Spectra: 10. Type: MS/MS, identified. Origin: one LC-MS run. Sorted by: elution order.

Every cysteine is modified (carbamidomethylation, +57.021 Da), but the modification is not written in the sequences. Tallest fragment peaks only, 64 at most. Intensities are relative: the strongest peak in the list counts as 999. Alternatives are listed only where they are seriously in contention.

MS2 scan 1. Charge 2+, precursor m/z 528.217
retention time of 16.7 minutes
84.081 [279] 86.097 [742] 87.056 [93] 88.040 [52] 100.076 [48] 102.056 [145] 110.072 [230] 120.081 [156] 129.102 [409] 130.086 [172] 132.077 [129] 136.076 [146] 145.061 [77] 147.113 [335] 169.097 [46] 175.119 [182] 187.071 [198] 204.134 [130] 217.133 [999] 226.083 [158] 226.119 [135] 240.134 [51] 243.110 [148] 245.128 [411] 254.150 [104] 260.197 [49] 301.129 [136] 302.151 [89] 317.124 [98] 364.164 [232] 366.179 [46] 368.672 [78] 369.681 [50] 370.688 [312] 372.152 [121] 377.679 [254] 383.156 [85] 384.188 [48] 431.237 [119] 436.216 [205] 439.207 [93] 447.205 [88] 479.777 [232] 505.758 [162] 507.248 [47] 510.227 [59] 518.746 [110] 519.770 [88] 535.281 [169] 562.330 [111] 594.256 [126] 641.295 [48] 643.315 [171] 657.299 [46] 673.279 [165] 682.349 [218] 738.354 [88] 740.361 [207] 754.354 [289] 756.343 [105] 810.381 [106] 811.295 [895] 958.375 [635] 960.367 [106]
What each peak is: {"147.113": "y1", "204.134": "y2", "364.164": "y3", "594.256": "y5", "958.375": "y8", "245.128": "b2", "302.151": "b3", "129.102": "y1-H2O", "130.086": "y1-NH3", "217.133": "a2", "84.081": "imm K-NH3", "102.056": "imm E", "120.081": "imm F"}
Candidate: PFGCTECGK
Conf.: 95%

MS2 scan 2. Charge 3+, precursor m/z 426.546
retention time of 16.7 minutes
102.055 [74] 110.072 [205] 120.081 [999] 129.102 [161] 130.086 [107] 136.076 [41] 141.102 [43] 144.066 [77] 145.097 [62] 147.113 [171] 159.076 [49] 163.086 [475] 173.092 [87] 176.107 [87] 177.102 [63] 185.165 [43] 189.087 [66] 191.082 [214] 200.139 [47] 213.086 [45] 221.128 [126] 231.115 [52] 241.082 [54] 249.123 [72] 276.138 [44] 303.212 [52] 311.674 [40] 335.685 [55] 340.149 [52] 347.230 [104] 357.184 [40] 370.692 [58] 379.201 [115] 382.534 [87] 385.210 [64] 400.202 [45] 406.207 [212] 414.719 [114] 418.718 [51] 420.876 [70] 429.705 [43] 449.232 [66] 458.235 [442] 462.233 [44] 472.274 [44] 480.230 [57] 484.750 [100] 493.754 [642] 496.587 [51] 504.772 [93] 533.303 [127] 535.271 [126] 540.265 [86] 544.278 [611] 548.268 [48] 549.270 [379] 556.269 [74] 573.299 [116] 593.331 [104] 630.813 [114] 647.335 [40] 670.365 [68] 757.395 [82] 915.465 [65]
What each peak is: {"147.113": "y1", "303.212": "y2", "533.303": "y4", "670.365": "y5", "335.685": "y5(2+)", "757.395": "y6", "379.201": "y6(2+)", "414.719": "y7(2+)", "915.465": "y8", "458.235": "y8(2+)", "493.754": "y9(2+)", "544.278": "y10(2+)", "191.082": "b1", "129.102": "y1-H2O", "130.086": "y1-NH3", "370.692": "y6-NH3(2+)", "406.207": "y7-NH3(2+)", "449.232": "y8-H2O(2+)", "484.750": "y9-H2O(2+)", "535.271": "y10-H2O(2+)", "163.086": "a1", "145.097": "int. TA-CO", "159.076": "int. AS", "173.092": "int. TA", "102.055": "imm E", "110.072": "imm H", "120.081": "imm F"}
Candidate: [Carbamyl]-FTASASHTERK
Conf.: 99%

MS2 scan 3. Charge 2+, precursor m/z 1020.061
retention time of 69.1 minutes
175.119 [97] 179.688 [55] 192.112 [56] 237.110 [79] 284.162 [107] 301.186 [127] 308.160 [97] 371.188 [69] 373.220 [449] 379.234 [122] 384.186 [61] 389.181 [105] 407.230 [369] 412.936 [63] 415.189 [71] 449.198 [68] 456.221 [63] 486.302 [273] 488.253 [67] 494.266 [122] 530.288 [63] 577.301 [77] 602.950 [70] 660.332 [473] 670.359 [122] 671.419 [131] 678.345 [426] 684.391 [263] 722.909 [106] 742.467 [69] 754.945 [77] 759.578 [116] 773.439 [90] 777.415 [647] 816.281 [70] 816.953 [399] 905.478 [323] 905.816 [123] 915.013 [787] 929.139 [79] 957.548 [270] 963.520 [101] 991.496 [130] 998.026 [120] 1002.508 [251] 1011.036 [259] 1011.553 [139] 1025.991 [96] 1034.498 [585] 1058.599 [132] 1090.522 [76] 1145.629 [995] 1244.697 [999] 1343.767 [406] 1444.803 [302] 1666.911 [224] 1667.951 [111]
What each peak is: {"175.119": "y1", "373.220": "y3", "486.302": "y4", "671.419": "y6", "742.467": "y7", "957.548": "y9", "1058.599": "y10", "1145.629": "y11", "1244.697": "y12", "1343.767": "y13", "1444.803": "y14", "722.909": "y14(2+)", "773.439": "y15(2+)", "816.953": "y16(2+)", "915.013": "y18(2+)", "308.160": "b3", "407.230": "b4", "494.266": "b5", "777.415": "b16(2+)", "1666.911": "b17", "577.301": "b6-H2O", "678.345": "b7-H2O", "963.520": "b10-H2O", "379.234": "a4", "1011.553": "precursor-NH3(2+)", "284.162": "int. PVS"}
Candidate: [Gln->pyro-Glu]-QVPVSTTVVSTSQAGKLPTR
Conf.: 99%

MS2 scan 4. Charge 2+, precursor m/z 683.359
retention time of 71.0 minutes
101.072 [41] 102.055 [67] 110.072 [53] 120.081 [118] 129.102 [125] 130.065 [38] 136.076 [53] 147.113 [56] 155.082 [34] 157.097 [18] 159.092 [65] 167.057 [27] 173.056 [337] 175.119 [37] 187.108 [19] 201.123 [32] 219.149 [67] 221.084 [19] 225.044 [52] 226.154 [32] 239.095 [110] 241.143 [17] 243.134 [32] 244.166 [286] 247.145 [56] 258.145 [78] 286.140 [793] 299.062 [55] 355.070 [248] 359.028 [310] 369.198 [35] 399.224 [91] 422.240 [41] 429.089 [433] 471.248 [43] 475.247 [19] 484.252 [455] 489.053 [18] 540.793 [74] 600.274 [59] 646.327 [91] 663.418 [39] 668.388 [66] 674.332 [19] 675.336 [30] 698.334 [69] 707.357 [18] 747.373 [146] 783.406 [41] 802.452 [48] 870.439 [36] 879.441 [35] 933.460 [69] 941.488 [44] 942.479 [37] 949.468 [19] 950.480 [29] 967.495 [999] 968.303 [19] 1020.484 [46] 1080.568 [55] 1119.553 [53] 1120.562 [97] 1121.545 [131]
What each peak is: {"175.119": "y1", "369.198": "y3", "668.388": "y6", "783.406": "y7", "870.439": "y8", "967.495": "y9", "484.252": "y9(2+)", "1080.568": "y10", "540.793": "y10(2+)", "173.056": "b1", "286.140": "b2", "399.224": "b3", "698.334": "b6", "950.480": "y9-NH3", "475.247": "y9-H2O(2+)", "258.145": "a2", "187.108": "int. SV", "102.055": "imm E", "110.072": "imm H"}
Candidate: [Carbamyl]-ELLPSDSVLHGR
Conf.: 99%

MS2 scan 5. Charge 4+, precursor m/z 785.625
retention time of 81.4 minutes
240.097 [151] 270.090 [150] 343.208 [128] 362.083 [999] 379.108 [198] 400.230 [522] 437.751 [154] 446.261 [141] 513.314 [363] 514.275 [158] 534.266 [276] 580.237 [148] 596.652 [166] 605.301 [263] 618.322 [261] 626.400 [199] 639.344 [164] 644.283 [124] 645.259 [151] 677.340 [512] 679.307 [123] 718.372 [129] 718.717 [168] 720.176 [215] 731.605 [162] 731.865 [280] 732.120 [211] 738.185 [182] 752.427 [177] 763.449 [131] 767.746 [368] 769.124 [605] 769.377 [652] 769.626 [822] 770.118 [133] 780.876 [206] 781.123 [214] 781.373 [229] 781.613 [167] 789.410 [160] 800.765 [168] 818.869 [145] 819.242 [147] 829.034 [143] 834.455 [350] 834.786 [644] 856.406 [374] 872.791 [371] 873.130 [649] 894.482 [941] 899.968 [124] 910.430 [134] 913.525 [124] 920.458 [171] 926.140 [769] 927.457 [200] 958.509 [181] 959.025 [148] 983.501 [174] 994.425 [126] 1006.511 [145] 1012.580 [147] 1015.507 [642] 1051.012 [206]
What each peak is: {"400.230": "y3", "513.314": "y4", "626.400": "y5", "763.449": "y6", "446.261": "y7(2+)", "789.410": "y13(2+)", "894.482": "y15(2+)", "596.652": "y15(3+)", "639.344": "y16(3+)", "718.717": "y18(3+)", "767.746": "y19(3+)", "800.765": "y20(3+)", "834.455": "y21(3+)", "872.791": "y22(3+)", "926.140": "y23(3+)", "437.751": "y7-NH3(2+)", "780.876": "precursor-H2O(4+)", "781.123": "precursor-NH3(4+)", "514.275": "int. FTHK", "781.373": "precursor-NH3(4+) M+1", "834.786": "y21(3+) M+1", "873.130": "y22(3+) M+1"}
Candidate: CAMCDTVFTHKPLLSSHFDQHLLPQR selected as M+1
Conf.: 90%

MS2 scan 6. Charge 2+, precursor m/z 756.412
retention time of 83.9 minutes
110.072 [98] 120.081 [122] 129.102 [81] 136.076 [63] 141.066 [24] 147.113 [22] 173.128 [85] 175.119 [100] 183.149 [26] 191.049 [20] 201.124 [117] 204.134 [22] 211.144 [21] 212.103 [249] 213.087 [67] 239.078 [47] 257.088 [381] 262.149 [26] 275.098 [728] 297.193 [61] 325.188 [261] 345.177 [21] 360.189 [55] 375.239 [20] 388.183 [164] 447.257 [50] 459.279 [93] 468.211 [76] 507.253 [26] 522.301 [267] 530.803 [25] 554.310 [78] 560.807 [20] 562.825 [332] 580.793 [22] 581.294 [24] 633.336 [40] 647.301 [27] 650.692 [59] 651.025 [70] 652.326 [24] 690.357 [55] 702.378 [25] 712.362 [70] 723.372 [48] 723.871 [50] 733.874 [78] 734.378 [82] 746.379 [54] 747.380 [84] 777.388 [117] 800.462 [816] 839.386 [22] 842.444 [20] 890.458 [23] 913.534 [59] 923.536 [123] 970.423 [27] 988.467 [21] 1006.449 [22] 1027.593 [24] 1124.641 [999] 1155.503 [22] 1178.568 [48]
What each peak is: {"175.119": "y1", "262.149": "y2", "375.239": "y3", "800.462": "y7", "1027.593": "y9", "1124.641": "y10", "562.825": "y10(2+)", "275.098": "b3", "388.183": "b4", "712.362": "b7", "554.310": "y10-NH3(2+)", "257.088": "b3-H2O", "360.189": "a4", "173.128": "int. IS-CO", "183.149": "int. LP-CO", "201.124": "int. IS", "211.144": "int. LP", "212.103": "int. PN", "325.188": "int. LPN"}
Candidate: [Carbamyl]-SSGLPNIPVQTISR
Conf.: 99%

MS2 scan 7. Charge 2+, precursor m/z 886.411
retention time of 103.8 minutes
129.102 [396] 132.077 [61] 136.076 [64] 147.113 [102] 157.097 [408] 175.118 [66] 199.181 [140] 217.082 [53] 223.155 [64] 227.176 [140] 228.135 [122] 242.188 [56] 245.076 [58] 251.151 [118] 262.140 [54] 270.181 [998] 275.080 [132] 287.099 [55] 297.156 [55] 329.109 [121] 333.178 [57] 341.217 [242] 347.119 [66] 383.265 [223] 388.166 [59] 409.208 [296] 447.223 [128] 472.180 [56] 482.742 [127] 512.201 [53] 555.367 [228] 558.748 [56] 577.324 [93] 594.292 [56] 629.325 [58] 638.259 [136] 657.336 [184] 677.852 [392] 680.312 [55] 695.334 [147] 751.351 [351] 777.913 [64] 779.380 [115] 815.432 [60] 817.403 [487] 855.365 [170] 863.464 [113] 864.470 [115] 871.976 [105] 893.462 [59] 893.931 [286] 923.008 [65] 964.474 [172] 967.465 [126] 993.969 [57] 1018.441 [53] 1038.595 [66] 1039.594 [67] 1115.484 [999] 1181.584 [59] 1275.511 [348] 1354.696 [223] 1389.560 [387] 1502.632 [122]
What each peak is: {"147.113": "y1", "262.140": "y2", "333.178": "y3", "447.223": "y4", "594.292": "y5", "695.334": "y6", "855.365": "y7", "1018.441": "y8", "1115.484": "y9", "1275.511": "y10", "638.259": "y10(2+)", "1389.560": "y11", "1502.632": "y12", "157.097": "b1", "270.181": "b2", "383.265": "b3", "657.336": "b5", "129.102": "a1", "242.188": "a2", "199.181": "int. LL-CO", "227.176": "int. LL", "228.135": "int. LN", "275.080": "int. NC", "341.217": "int. LLN", "388.166": "int. LNC", "136.076": "imm Y"}
Candidate: [Carbamyl]-ILLNCPYCTFNADK
Conf.: 99%

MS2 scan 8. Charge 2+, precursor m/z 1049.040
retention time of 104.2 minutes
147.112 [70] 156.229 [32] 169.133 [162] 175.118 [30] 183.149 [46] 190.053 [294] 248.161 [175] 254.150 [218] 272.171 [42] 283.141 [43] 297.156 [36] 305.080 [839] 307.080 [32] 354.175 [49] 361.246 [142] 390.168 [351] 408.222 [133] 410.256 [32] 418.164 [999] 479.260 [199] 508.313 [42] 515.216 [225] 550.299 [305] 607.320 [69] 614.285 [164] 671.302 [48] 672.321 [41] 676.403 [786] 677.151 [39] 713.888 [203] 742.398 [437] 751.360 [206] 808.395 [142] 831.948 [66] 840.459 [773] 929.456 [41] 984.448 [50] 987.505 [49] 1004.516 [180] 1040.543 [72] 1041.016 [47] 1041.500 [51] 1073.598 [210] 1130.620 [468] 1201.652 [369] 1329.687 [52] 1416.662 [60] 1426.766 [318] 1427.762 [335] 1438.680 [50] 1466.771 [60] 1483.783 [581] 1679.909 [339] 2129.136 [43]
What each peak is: {"147.112": "y1", "248.161": "y2", "361.246": "y3", "508.313": "y4", "676.403": "y6", "1073.598": "y10", "1130.620": "y11", "1201.652": "y12", "1426.766": "y15", "713.888": "y15(2+)", "1483.783": "y16", "742.398": "y16(2+)", "1679.909": "y18", "840.459": "y18(2+)", "190.053": "b1", "305.080": "b2", "418.164": "b3", "515.216": "b4", "614.285": "b5", "671.302": "b6", "1466.771": "y16-NH3", "831.948": "y18-NH3(2+)", "390.168": "a3", "254.150": "int. PVG", "283.141": "int. GPGA", "297.156": "int. PGAA", "354.175": "int. PGAAG", "408.222": "int. PVGPG", "479.260": "int. PVGPGA", "1427.762": "y15 M+1"}
Candidate: [Acetyl]-M[Oxidation]DLPVGPGAAGPSNVPAFLTK
Conf.: 99%

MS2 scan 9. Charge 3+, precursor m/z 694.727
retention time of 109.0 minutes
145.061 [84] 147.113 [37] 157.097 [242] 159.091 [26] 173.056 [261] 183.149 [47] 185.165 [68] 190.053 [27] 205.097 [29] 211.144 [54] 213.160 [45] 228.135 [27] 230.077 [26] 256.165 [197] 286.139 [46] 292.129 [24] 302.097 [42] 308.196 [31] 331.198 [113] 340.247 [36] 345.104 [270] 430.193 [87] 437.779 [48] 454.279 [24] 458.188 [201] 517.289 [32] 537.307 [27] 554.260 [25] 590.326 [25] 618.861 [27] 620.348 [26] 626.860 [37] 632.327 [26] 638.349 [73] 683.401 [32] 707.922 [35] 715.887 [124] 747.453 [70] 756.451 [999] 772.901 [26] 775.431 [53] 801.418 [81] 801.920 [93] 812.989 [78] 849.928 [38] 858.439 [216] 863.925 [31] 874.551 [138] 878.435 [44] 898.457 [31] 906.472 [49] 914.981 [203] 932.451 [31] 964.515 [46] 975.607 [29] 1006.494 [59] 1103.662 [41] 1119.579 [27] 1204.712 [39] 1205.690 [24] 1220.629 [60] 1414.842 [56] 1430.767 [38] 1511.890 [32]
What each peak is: {"147.113": "y1", "454.279": "y4", "874.551": "y8", "437.779": "y8(2+)", "975.607": "y9", "1103.662": "y11", "1204.712": "y12", "1414.842": "y14", "707.922": "y14(2+)", "1511.890": "y15", "756.451": "y15(2+)", "812.989": "y16(2+)", "173.056": "b1", "230.077": "b2", "345.104": "b3", "458.188": "b4", "747.453": "y15-H2O(2+)", "145.061": "a1", "430.193": "a4", "183.149": "int. IP-CO", "211.144": "int. IP", "286.139": "int. GDI", "308.196": "int. IPP", "537.307": "int. PPLTGA"}
Candidate: [Carbamyl]-EGDIIPPLTGATPPLIGHLK
Conf.: 99%

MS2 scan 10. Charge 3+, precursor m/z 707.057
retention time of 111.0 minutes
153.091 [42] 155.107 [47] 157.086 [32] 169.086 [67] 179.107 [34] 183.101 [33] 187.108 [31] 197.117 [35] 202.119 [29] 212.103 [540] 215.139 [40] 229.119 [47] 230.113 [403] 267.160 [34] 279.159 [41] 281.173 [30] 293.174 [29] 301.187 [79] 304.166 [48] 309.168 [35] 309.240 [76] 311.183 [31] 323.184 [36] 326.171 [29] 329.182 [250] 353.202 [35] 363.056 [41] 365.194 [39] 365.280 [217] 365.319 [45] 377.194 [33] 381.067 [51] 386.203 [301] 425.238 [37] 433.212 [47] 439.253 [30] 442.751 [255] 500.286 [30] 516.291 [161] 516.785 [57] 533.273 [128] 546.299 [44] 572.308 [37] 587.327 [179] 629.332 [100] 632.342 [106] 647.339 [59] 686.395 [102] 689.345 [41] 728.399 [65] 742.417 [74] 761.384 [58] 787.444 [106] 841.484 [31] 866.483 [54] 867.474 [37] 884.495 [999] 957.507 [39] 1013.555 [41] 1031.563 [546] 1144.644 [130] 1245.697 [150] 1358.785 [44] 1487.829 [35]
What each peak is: {"516.291": "y4", "587.327": "y5", "686.395": "y6", "787.444": "y7", "884.495": "y8", "442.751": "y8(2+)", "1031.563": "y9", "1144.644": "y10", "1245.697": "y11", "1358.785": "y12", "1487.829": "y13", "867.474": "y15(2+)", "230.113": "b2", "329.182": "b3", "386.203": "b4", "533.273": "b5", "632.342": "b6", "761.384": "b7", "866.483": "y8-H2O", "1013.555": "y9-H2O", "212.103": "b2-H2O", "957.507": "b9-H2O", "202.119": "a2", "301.187": "a3", "215.139": "int. LT", "229.119": "int. VE", "304.166": "int. VGF", "433.212": "int. GFVE"}
Candidate: [Carbamyl]-SVVGFVELTIFPTVANLNR
Conf.: 99%

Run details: This one is from Homo sapiens. Sample conditions: strain: U2OS; treatment: hydroxyurea; time: 2 h; extract: His10-SUMO-2 conjugate purification (denaturing). Protein cleavage by trypsin. Peptides were fragmented with HCD.